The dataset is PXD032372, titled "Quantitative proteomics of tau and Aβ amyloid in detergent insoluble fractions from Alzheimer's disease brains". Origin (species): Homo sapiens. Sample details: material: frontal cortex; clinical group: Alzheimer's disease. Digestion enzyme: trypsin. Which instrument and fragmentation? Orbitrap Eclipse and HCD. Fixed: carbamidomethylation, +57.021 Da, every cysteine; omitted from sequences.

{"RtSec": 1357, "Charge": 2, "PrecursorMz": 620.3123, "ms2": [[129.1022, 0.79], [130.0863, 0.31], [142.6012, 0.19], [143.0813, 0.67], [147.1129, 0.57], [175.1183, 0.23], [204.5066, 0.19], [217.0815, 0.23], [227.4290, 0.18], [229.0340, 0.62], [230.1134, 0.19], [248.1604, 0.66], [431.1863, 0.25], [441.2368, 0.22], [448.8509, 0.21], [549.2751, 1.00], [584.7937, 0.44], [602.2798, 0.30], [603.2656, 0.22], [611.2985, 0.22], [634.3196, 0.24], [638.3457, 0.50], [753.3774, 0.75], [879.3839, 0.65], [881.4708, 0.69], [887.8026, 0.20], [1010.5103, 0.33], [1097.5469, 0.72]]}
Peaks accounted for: y(1) +K 147.11, y(2) +T 248.16, y(5) +YNL 638.35, y(6) +D 753.38, y(7) +K 881.47, y(7)++ 441.24, y(8) +E 1010.51, y(9) +S 1097.55, y(9)++ 549.28, y(10)++ +A 584.79, b(2) +AA 143.08, b(3) +S 230.11, b(6) +EKD 602.28, b(8) +YN 879.38, y(1)-H2O 129.10, y(1)-NH3 130.09, b(8)-H2O++ 431.19, int. SE 217.08
Proposed peptide: AASEKDYNLTK (prob. 0.99)
Share of listed intensity explained: 79%; Bond coverage: 9 of 10; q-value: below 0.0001; Taxon: Homo sapiens; Measured neutral mass: 1238.610 Da